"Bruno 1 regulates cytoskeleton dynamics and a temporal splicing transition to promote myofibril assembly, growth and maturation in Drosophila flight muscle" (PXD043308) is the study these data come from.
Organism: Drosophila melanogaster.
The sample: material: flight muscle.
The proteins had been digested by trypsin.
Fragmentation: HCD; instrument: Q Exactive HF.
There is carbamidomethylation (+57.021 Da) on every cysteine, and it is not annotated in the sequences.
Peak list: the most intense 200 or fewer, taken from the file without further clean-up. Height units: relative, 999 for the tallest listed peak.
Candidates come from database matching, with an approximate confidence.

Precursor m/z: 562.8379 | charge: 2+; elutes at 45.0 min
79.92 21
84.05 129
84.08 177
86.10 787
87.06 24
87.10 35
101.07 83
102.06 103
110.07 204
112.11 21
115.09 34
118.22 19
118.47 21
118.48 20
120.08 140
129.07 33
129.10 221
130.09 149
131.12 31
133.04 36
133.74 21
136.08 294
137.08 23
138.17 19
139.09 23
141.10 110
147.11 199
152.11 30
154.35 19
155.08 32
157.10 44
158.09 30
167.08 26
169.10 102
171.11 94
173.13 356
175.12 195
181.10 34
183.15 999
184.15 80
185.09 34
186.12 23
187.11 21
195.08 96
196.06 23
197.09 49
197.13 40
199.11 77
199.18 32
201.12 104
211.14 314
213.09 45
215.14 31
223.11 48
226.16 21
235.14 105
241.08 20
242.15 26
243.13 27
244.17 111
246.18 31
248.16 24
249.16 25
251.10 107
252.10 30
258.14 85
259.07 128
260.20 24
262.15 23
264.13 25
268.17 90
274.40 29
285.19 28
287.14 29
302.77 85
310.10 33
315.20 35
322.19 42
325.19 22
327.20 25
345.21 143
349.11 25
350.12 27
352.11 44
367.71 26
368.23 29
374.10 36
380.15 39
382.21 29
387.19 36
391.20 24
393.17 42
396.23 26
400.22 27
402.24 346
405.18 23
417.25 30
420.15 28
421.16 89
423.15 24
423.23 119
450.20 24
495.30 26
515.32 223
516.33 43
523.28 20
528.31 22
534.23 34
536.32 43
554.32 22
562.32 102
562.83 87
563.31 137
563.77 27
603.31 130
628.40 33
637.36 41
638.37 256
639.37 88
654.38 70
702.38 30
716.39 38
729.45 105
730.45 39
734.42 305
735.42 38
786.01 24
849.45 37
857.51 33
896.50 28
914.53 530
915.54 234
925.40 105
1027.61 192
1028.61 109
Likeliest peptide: PLGQTILGPTK (confidence 99%)
Calculated monoisotopic mass: 1123.6601 Da; Mass error: +1.0 ppm; Intensity explained: 50%; Cleavages seen: 10 of 10; Source protein: Mitochondrial-processing peptidase subunit beta (UQCR-C1, Q9VFF0); Location: 189-199; Residues the ladder does not order: none
Peaks accounted for: immonium Q-NH3 84.05, immonium K-NH3 84.08, immonium L/I 86.10, immonium L/I iso1 87.10, immonium Q 101.07, y1-H2O+ 129.10, y1-NH3+ 130.09, y1+ 147.11, internal GP 155.08, internal LG 171.11, internal PT-H2O 181.10, a2+ 183.15, a2+ iso1 184.15, internal TI-H2O 197.13, internal PT 199.11, b2+ 211.14, internal TI 215.14, y2+ 248.16, y5-H2O++ 249.16, b3+ 268.17, internal GQT 287.14, y3-H2O+ 327.20, y3+ 345.21, a4+ 368.23, b4+ 396.23, internal LGQT 400.22, y4+ 402.24, y5+ 515.32, precursor-NH3++ 554.32, precursor++ 562.83, y6+ 628.40, y7+ 729.45, y7+ iso1 730.45, y8+ 857.51, y9+ 914.53, y9+ iso1 915.54, y10+ 1027.61, y10+ iso1 1028.61